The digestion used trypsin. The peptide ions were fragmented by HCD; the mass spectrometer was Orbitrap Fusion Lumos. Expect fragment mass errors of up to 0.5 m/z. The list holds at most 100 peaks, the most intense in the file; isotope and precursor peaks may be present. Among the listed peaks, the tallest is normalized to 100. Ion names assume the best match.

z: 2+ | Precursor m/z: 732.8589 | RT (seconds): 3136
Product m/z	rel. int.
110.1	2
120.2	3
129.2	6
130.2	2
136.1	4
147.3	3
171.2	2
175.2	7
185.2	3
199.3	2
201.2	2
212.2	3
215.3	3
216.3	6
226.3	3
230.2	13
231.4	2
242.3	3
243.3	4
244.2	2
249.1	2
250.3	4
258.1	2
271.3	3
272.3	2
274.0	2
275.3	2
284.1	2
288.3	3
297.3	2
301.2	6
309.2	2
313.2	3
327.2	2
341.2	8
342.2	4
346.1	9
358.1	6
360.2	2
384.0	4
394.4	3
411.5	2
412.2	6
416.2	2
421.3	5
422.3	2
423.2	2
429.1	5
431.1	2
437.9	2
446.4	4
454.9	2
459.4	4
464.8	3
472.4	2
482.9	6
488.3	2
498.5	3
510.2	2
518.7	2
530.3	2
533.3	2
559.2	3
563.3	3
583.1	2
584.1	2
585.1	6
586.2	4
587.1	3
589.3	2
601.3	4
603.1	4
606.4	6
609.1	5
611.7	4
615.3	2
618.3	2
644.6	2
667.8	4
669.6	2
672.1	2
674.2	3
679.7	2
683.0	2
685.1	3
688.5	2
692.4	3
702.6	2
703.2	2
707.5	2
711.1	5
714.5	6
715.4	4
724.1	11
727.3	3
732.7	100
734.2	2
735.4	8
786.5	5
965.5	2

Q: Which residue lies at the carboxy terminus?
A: Arginine, symbol R.

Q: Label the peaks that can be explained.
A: 175.2: y1 | 346.1: y2 | 459.4: y3 | 606.4: y4 | 735.4: y5 | 965.5: y7 | 230.2: b2 | 301.2: b3 | 358.1: b4 | 429.1: b5 | 601.3: b7 | 212.2: b2-H2O | 284.1: b3-NH3 | 341.2: b4-NH3 | 412.2: b5-NH3 | 724.1: p-H2O 2+ | 120.2: imm(F)

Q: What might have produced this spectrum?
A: DNAGAATEEFIK(carb)R
Match probability: 0.90

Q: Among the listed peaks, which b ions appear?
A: b2, b3, b4, b5 and b7.

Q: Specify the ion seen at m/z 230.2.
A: m/z 230.2 is due to b2, that is, the first 2 residues (DN), charge 1+.

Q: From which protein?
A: Fructose-bisphosphate aldolase C (Aldoc, P05063), residues 319 to 331.